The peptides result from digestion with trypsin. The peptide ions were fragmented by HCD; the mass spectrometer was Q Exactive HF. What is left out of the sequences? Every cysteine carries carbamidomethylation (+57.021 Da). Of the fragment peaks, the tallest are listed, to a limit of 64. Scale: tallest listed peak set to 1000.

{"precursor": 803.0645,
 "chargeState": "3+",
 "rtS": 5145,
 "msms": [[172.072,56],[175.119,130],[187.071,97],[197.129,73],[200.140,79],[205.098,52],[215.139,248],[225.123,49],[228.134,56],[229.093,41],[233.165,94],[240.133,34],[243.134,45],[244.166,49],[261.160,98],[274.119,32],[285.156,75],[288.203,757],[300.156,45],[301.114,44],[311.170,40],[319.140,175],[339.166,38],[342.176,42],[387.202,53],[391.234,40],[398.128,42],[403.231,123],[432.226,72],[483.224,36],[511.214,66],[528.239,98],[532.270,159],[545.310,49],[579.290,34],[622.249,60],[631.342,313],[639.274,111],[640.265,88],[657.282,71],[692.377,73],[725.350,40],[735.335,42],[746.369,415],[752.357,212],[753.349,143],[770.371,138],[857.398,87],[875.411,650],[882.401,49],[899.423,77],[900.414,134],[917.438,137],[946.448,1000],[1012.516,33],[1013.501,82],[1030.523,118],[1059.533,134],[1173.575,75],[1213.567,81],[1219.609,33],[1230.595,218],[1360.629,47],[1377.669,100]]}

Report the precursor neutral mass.
Result 2406.172 Da; calc: (m/z − 1.00728) × 3.

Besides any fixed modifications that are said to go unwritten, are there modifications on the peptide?
Nope.

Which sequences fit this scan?
- EIGENNIFLFGNLAEDVEDLR: high, 99%

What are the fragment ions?
internal-GN 172.07
y1 175.12
internal-GE 187.07
internal-NI-CO 200.14
internal-FG 205.10
a2 215.14
b2-H2O 225.12
internal-NI 228.13
internal-NN 229.09
internal-IF-CO 233.17
b2 243.13
internal-IF 261.16
internal-GNL 285.16
y2 288.20
b3 300.16
internal-GEN 301.11
internal-FGN 319.14
internal-NNI 342.18
y3 403.23
internal-LFGN 432.23
y4 532.27
y5 631.34
b6-H2O 639.27
b6-NH3 640.27
b6 657.28
y6 746.37
b7-H2O 752.36
b7-NH3 753.35
b7 770.37
y7-H2O 857.40
y7 875.41
b8-H2O 899.42
b8-NH3 900.41
b8 917.44
y8 946.45
b9-H2O 1012.52
b9-NH3 1013.50
b9 1030.52
y9 1059.53
y10 1173.58
y11-NH3 1213.57
y11 1230.60
y12-NH3 1360.63
y12 1377.67

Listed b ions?
b2, b3, b6, b7, b8 and b9.